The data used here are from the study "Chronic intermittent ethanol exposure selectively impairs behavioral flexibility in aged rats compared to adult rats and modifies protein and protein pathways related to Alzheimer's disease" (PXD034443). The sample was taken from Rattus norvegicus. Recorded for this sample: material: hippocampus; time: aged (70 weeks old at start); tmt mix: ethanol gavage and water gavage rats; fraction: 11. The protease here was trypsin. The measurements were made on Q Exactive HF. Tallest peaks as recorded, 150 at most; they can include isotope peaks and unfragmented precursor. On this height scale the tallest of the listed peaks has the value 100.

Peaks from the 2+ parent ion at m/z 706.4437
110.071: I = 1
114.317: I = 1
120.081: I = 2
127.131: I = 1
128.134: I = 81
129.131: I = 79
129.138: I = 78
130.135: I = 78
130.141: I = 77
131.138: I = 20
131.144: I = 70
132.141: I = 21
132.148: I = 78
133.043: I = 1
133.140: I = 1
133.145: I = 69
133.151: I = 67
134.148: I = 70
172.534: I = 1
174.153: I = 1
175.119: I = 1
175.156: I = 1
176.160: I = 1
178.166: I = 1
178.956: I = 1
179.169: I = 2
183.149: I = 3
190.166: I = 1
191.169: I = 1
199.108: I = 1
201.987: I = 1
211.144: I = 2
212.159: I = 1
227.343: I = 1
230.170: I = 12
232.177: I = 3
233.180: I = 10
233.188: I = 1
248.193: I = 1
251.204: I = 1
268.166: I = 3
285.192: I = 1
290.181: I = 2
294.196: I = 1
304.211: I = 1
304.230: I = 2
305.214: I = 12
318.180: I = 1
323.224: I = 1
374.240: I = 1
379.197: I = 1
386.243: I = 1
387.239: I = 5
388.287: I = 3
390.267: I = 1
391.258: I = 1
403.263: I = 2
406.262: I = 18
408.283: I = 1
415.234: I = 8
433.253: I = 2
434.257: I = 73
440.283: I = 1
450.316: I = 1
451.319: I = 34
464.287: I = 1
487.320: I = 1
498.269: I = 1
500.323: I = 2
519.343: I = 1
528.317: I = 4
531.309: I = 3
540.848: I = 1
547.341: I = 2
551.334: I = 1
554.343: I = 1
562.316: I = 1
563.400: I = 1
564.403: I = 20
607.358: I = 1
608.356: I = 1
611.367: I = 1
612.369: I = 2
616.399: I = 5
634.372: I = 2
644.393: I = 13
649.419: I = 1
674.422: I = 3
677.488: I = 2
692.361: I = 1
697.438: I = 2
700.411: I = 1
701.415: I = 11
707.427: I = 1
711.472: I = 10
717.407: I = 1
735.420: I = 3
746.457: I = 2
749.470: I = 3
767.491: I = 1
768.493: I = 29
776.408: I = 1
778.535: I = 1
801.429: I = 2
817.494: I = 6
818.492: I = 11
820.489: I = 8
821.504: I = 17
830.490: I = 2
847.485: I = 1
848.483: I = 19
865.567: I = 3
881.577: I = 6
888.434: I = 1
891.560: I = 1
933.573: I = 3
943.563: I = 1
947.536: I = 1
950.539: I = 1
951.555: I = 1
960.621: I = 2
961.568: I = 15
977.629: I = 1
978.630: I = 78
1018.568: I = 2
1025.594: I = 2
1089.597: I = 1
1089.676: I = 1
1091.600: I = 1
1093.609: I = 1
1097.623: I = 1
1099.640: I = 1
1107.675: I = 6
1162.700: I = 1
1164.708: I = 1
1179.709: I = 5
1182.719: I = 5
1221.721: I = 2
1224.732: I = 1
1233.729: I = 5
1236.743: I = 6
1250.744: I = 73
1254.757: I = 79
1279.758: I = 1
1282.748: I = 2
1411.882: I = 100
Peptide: [+304.2071]-EPLGFIK[+304.2071]
Match confidence: very strong
Other contenders: n/a
Modifications: a TMTpro tag on the N-terminus and a TMTpro tag on K7; Molecular formula: C55[13C]14H112N10[15N]4O16; Error: -0.2 ppm; Bond coverage: 6 of 6; Measured neutral mass: 1410.873 Da; Order taken from the database: none
Labelled peaks: y1 = 451.32; y2 = 564.40; y3 = 711.47; y4 = 768.49; y5 = 881.58; y6 = 978.63; b1 = 434.26; b2 = 531.31; b3 = 644.39; b4 = 701.42; b5 = 848.48; b6 = 961.57; b6-H2O = 943.56; a1 = 406.26; a3 = 616.40; a5 = 820.49; a6 = 933.57; precursor-H2O++ = 697.44; precursor = 1411.88; internal PL-CO = 183.15; internal PL = 211.14; internal PLG = 268.17; internal LGF = 318.18; internal PLGF = 415.23; internal PLGFI = 528.32; immonium F = 120.08; cleaved tag = 305.21; reporter ion = 127.13; reporter ion = 128.13; reporter ion = 129.13; reporter ion = 129.14; reporter ion = 130.14; reporter ion = 130.14; reporter ion = 131.14; reporter ion = 131.14; reporter ion = 132.14; reporter ion = 132.15; reporter ion = 133.14; reporter ion = 133.15; reporter ion = 133.15; reporter ion = 134.15